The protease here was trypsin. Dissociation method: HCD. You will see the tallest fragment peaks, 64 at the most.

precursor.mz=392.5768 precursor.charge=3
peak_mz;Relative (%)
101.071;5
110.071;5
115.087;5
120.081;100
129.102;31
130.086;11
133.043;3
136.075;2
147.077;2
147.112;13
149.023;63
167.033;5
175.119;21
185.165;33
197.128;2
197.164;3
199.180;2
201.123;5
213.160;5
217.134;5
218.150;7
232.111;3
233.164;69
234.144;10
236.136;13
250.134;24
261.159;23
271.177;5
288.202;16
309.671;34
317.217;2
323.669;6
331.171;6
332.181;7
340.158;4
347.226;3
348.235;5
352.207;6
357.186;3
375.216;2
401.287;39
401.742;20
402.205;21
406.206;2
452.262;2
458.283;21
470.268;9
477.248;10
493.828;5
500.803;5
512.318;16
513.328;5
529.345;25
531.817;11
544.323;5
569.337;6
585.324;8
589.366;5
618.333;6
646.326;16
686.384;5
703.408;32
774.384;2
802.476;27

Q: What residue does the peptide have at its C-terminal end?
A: Lysine (K).

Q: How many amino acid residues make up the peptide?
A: 10 amino acid residues.

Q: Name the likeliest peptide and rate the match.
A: LFLVNNKISK (prob. 99%)

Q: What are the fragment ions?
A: 120.08: imm F | 129.10: y1-H2O | 130.09: y1-NH3 | 147.11: y1 | 185.17: internal-LV-CO | 201.12: internal-IS | 213.16: internal-LV | 233.16: a2 | 234.14: y2 | 261.16: b2 | 347.23: y3 | 352.21: y6++ | 357.19: internal-NNK | 401.74: y7++ | 458.28: y8++ | 470.27: internal-NNKI | 531.82: y9++ | 589.37: y5 | 686.38: y6-NH3 | 703.41: y6 | 802.48: y7

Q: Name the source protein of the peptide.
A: Protein phosphatase 1 regulatory subunit 7 (PPP1R7, Q15435), residues 169 to 178.

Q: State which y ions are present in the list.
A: y1, y2, y3, y5, y6, y7, y8 and y9.